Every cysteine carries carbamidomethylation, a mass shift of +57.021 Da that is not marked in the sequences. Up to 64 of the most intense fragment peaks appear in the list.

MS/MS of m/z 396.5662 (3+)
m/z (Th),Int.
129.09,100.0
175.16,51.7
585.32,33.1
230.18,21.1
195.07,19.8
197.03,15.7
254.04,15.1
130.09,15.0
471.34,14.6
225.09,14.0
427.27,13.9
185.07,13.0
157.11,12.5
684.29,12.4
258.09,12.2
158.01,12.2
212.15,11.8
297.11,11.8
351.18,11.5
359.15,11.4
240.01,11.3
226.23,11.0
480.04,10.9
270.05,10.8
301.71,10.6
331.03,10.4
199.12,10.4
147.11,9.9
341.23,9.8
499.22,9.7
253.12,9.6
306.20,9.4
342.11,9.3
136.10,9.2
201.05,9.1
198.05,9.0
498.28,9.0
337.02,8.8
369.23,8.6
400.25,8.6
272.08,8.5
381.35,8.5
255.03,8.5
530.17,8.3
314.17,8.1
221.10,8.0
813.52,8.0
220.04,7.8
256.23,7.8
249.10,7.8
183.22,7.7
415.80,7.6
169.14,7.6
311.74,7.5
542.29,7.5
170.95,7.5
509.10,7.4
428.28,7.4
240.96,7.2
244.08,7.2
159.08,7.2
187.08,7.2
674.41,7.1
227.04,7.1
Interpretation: KTQEVSALRR (firm, 99%)
Monoisotopic mass: 1186.6782 Da; Explained intensity: 28%; Cleavages seen: 7 of 9; Source protein: Kinesin-like protein KIF21B (Kif21b, F1M5N7); Organism: Rattus norvegicus; Measured neutral mass: 1186.677 Da; Order taken from the database: S6-L8
Fragment ions: 175.16 is y1, 212.15 is b2-18, 230.18 is b2, 244.08 is b4^2, 301.71 is y5^2, 331.03 is y2, 341.23 is b3-17, 351.18 is y6^2, 415.80 is y7^2, 427.27 is y3-17, 480.04 is y8^2, 498.28 is y4-17 or b9-18^2, 530.17 is y9^2, 585.32 is y5-17, 813.52 is y7-17

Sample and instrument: The origin of the sample is Rattus norvegicus. Sample details: material: cortical neuron lysate; time: 7 days in vitro; extract: GST-14-3-3 epsilon pull-down. Enzymatic digestion was performed using trypsin. Instrument for these spectra: Orbitrap Fusion. Fragment masses are of low resolution, good to about 0.5 m/z.